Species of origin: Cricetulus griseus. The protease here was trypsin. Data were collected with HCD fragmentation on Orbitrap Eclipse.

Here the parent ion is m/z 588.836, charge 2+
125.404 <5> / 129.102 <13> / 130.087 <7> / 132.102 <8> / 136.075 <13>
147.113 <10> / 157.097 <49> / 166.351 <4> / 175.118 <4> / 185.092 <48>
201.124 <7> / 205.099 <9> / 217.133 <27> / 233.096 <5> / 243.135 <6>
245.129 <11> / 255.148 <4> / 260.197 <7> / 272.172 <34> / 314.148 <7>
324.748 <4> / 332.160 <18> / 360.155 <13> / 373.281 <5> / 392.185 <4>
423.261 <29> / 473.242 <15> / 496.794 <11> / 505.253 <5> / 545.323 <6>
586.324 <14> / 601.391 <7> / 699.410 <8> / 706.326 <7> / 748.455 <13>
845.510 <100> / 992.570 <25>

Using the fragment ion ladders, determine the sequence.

From precursor m/z 588.836 and charge 2+, the neutral mass comes to 1175.657 Da.

From the C-terminus, the y series, with water plus one proton (19.018) as its origin:
y1 147.113: +128.095 = K
y2 260.197: +113.084 = L/I
y3 373.281: +113.084 = L/I
y5 601.391: +228.110 = possibly D + L/I, or E + V, or M + P
y6 748.455: +147.064 = F
y7 845.510: +97.055 = P
y8 992.570: +147.060 = F
Remainder from the last y ion to MH+: 184.09 = possibly P + S

In the b series, reading runs from the N-terminus and begins at a proton (1.007):
b2 185.092: +184.085 = possibly P + S
b3 332.160: +147.068 = F

From these steps alone: <gap 184.085>FPF<gap 228.110>LLK. I and L are not distinguished.

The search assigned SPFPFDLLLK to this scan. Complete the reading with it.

SP accounts for the 184.085 gap (calc. 184.085).
DL accounts for the 228.110 gap (calc. 228.111).
Its calculated mass is 1175.659 Da, and the precursor gives 1175.657.

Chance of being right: 0.99
Peak annotations:
845.510 y7
157.097 a2
185.092 b2
423.261 y7^2
217.133 int. PF-28
992.570 y8
332.160 b3
473.242 int. PFDL
586.324 int. PFDLL
360.155 int. PFD
129.102 y1-18
748.455 y6
496.794 y8^2
245.129 int. PF
147.113 y1
699.410 int. PFDLLL
314.148 b3-18
130.087 y1-17
260.197 y2
601.391 y5
545.323 y9^2
373.281 y3